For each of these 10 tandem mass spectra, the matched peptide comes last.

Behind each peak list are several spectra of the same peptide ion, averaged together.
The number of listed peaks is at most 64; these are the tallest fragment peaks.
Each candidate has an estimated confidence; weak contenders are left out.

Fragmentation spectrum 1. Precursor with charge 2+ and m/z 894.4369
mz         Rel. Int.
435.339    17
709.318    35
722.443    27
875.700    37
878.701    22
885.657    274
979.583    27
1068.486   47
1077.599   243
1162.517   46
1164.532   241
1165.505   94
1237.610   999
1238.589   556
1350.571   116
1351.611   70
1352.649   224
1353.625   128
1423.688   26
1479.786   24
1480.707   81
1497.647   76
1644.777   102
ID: [iTRAQ4plex]-YGAN[Deamidated]C[Carbamidomethyl]GPEAVWFK[iTRAQ4plex]
ID confidence: very high, 99%
Modifications: an iTRAQ 4-plex tag on the N-terminus, deamidation on N4, carbamidomethylation on C5 and an iTRAQ 4-plex tag on K13; Cleavages seen: 8 of 12; Protein's organism: Arabidopsis thaliana
Marked peaks: 1237.610 -> y9 | 1077.599 -> y8 | 1164.532 -> b10 | 1352.649 -> y10 | 1350.571 -> b11 | 1480.707 -> y12 | 1497.647 -> b12 | 1423.688 -> y11

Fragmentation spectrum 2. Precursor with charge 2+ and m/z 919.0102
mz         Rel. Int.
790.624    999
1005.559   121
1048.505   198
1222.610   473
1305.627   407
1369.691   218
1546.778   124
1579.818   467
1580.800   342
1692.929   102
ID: [iTRAQ4plex]-LPLFGC[Carbamidomethyl]TDSAQVLK[iTRAQ4plex]
ID confidence: high, 90%
Modifications: an iTRAQ 4-plex tag on the N-terminus, carbamidomethylation on C6 and an iTRAQ 4-plex tag on K14; Cleavages seen: 6 of 13
Marked peaks: 1222.610 -> y10 | 1579.818 -> y13 | 1580.800 -> y13 13C | 1369.691 -> y11 | 1048.505 -> b8 | 1546.778 -> b13 | 1005.559 -> y8

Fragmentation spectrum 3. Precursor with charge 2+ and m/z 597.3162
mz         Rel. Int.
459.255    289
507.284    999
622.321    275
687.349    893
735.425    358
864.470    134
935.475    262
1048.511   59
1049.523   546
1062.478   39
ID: [iTRAQ4plex]-NAELDSEK[iTRAQ4plex]
ID confidence: very high, 99%
Modifications: an iTRAQ 4-plex tag on the N-terminus and an iTRAQ 4-plex tag on K8; Cleavages seen: 5 of 7
Marked peaks: 507.284 -> y3 | 687.349 -> b5 | 735.425 -> y5 | 459.255 -> y7-H2O^2+ | 622.321 -> y4 | 935.475 -> y7 | 864.470 -> y6

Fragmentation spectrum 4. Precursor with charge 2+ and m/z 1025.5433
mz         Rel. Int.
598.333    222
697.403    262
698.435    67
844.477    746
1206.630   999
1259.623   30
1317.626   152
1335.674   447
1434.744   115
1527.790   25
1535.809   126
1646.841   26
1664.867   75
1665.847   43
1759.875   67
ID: [iTRAQ4plex]-AAVETVEPTTDSSIVDK[iTRAQ4plex]
ID confidence: high, 90%
Modifications: an iTRAQ 4-plex tag on the N-terminus and an iTRAQ 4-plex tag on K17; Cleavages seen: 6 of 16; Protein's organism: Arabidopsis thaliana
Marked peaks: 1206.630 -> y10 | 844.477 -> b7 | 1335.674 -> y11 | 697.403 -> b6-H2O | 598.333 -> b5-H2O | 1535.809 -> y13 | 1434.744 -> y12 | 1664.867 -> y14 | 1759.875 -> b16 | 1665.847 -> y14 13C | 1646.841 -> y14-H2O | 1527.790 -> b14-H2O

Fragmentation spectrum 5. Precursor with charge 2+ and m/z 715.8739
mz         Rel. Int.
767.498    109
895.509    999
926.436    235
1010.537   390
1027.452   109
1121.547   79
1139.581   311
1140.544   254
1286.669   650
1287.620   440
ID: [iTRAQ4plex]-FEDENFTLK[iTRAQ4plex]
ID confidence: very high, 99%
Modifications: an iTRAQ 4-plex tag on the N-terminus and an iTRAQ 4-plex tag on K9; Cleavages seen: 5 of 8; Protein's organism: Arabidopsis thaliana
Marked peaks: 895.509 -> y6 | 1010.537 -> y7 | 1139.581 -> y8 | 1140.544 -> b8 | 1027.452 -> b7

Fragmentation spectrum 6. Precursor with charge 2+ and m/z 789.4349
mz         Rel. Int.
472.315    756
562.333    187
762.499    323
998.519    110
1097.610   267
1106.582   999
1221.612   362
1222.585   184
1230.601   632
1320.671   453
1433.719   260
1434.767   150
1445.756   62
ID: [iTRAQ4plex]-IVDNETISVDGK[iTRAQ4plex]
ID confidence: high, 90%
Modifications: an iTRAQ 4-plex tag on the N-terminus and an iTRAQ 4-plex tag on K12; Cleavages seen: 4 of 11; Protein's organism: Arabidopsis thaliana
Marked peaks: 1106.582 -> y9 | 1320.671 -> y11 | 1221.612 -> y10 | 1097.610 -> b9-H2O | 562.333 -> y4 | 998.519 -> b8-H2O

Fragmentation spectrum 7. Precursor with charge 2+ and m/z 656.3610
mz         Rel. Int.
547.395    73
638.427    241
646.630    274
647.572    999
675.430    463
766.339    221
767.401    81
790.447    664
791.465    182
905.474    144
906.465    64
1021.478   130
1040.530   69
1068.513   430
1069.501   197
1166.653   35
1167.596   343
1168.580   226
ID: [iTRAQ4plex]-VYDDEVRK[iTRAQ4plex]
ID confidence: very high, 99%
Modifications: an iTRAQ 4-plex tag on the N-terminus and an iTRAQ 4-plex tag on K8; Cleavages seen: 6 of 7; Protein's organism: Arabidopsis thaliana
Marked peaks: 790.447 -> y5 | 675.430 -> y4 | 1068.513 -> y7 | 766.339 -> b5 | 1069.501 -> y7 13C | 905.474 -> y6 | 1021.478 -> b7 | 906.465 -> y6 13C

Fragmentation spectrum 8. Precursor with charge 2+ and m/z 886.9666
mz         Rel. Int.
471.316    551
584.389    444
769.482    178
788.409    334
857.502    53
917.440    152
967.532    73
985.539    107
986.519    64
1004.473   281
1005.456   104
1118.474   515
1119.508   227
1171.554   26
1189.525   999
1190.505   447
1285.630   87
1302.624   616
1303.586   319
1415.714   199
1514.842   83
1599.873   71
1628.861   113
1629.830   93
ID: [iTRAQ4plex]-NVIIANSEGIQEADR
ID confidence: very high, 99%
Modifications: an iTRAQ 4-plex tag on the N-terminus; Cleavages seen: 7 of 14; Protein's organism: Arabidopsis thaliana
Marked peaks: 1189.525 -> y11 | 1302.624 -> y12 | 471.316 -> b3 | 1118.474 -> y10 | 584.389 -> b4 | 788.409 -> y7 | 1004.473 -> y9 | 1415.714 -> y13 | 769.482 -> b6 | 917.440 -> y8 | 985.539 -> b8 | 1285.630 -> y12-NH3 | 967.532 -> b8-H2O | 1171.554 -> y11-H2O

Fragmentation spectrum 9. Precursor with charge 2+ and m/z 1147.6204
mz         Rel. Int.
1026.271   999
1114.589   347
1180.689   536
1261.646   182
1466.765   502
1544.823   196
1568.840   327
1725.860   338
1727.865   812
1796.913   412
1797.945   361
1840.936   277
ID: [iTRAQ4plex]-VPIIC[Carbamidomethyl]TGNDFSTLYAPLIR
ID confidence: high, 90%
Modifications: an iTRAQ 4-plex tag on the N-terminus and carbamidomethylation on C5; Cleavages seen: 7 of 18; Protein's organism: Arabidopsis thaliana
Marked peaks: 1727.865 -> y15 | 1180.689 -> y10 | 1466.765 -> y13 | 1796.913 -> b15 | 1797.945 -> b15 13C | 1114.589 -> b9 | 1725.860 -> b14 | 1840.936 -> y16 | 1544.823 -> b13-H2O | 1261.646 -> b10

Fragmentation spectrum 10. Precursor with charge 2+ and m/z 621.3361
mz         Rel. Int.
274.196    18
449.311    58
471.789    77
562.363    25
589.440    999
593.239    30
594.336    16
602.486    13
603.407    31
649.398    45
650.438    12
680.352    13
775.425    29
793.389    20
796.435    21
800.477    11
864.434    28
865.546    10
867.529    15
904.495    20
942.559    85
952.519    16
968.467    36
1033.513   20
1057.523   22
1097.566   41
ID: [iTRAQ4plex]-ETAM[Oxidation]SIASK[iTRAQ4plex]
ID confidence: high, 90%
Modifications: an iTRAQ 4-plex tag on the N-terminus, oxidation on M4 and an iTRAQ 4-plex tag on K9; Cleavages seen: 5 of 8; Protein's organism: Arabidopsis thaliana
Marked peaks: 649.398 -> y5 | 864.434 -> b7 | 562.363 -> y4 | 796.435 -> y6 | 793.389 -> b6

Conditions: The origin of the sample is Arabidopsis thaliana. The method of fragmentation was CID.